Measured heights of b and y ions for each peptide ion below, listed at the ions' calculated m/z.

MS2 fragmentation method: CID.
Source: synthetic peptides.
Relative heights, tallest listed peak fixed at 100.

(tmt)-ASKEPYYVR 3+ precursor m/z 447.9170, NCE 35
m=175.119;h=26 = y1+
m=258.671;h=5 = b3++
m=274.187;h=15 = y2+
m=300.661;h=5 = y4++
m=301.207;h=11 = b1+
m=323.192;h=40 = b4++
m=349.187;h=100 = y5++
m=371.718;h=9 = b5++
m=388.239;h=17 = b2+
m=413.708;h=11 = y6++
m=437.251;h=50 = y3+
m=453.250;h=1 = b6++
m=516.334;h=41 = b3+
m=521.272;h=3 = y8++
m=534.782;h=3 = b7++
m=584.316;h=19 = b8++
m=600.314;h=20 = y4+
m=645.377;h=44 = b4+
m=697.367;h=47 = y5+
m=826.409;h=1 = y6+

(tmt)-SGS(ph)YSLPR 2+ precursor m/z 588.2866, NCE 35
m=175.119;h=9 = y1+
m=272.172;h=100 = y2+
m=317.202;h=3 = b1+
m=318.179;h=1 = y5++
m=374.224;h=2 = b2+
m=385.256;h=28 = y3+
m=401.678;h=2 = y6++
m=430.189;h=2 = y7++
m=472.288;h=14 = y4+
m=635.351;h=59 = y5+
m=704.285;h=4 = b4+
m=791.317;h=7 = b5+
m=802.349;h=4 = y6+
m=859.371;h=3 = y7+
m=904.401;h=38 = b6+
m=1001.454;h=3 = b7+

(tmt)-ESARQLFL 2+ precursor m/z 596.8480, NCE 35
m=279.170;h=15 = y2+
m=337.195;h=25 = b4++
m=359.213;h=16 = b1+
m=392.254;h=33 = y3+
m=401.224;h=19 = b5++
m=417.745;h=2 = y7++
m=446.245;h=8 = b2+
m=457.766;h=29 = b6++
m=517.282;h=61 = b3+
m=520.313;h=3 = y4+
m=531.301;h=100 = b7++
m=673.383;h=14 = b4+
m=676.414;h=4 = y5+
m=747.451;h=6 = y6+
m=801.442;h=2 = b5+
m=834.483;h=33 = y7+
m=914.526;h=7 = b6+
m=1061.594;h=2 = b7+